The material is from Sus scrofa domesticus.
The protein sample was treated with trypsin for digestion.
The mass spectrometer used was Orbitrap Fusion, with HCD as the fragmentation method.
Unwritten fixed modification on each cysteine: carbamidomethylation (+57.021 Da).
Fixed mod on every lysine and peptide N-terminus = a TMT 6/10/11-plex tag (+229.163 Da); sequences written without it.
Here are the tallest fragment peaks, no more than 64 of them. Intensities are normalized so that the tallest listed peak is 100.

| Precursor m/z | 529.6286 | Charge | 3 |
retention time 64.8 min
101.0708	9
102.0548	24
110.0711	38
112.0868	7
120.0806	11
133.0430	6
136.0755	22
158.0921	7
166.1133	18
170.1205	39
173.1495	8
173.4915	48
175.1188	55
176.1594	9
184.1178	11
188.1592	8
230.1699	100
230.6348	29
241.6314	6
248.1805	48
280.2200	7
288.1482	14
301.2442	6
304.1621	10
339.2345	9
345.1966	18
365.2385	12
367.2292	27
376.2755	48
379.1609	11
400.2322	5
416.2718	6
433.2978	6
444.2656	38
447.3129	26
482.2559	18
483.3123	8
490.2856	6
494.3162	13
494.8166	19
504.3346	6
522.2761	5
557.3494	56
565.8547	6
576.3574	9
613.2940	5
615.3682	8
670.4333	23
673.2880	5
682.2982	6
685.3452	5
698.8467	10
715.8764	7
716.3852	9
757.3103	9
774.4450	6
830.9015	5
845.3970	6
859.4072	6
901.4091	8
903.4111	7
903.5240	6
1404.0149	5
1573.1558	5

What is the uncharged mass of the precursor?
Result 1585.864 Da; calc: (m/z − 1.00728) × 3.

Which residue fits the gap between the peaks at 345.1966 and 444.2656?
The match is valine (V): gap 99.0690, residue mass 99.0684.

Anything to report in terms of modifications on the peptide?
No modification to report.

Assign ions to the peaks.
| m/z | ion |
|---|---|
| 175.1188 | y1+ |
| 166.1133 | y2++ |
| 230.6348 | y3++ |
| 288.1482 | y4++ |
| 345.1966 | b1+ |
| 444.2656 | b2+ |
| 557.3494 | b3+ |
| 670.4333 | b4+ |
| 158.0921 | y1-NH3+ |
| 673.2880 | y5-NH3+ |
| 416.2718 | a2+ |
| 101.0708 | imm Q |
| 102.0548 | imm E |
| 112.0868 | imm R-NH3 |
| 230.1699 | tag ion |

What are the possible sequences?
1. DVLLQVDDERR: 99%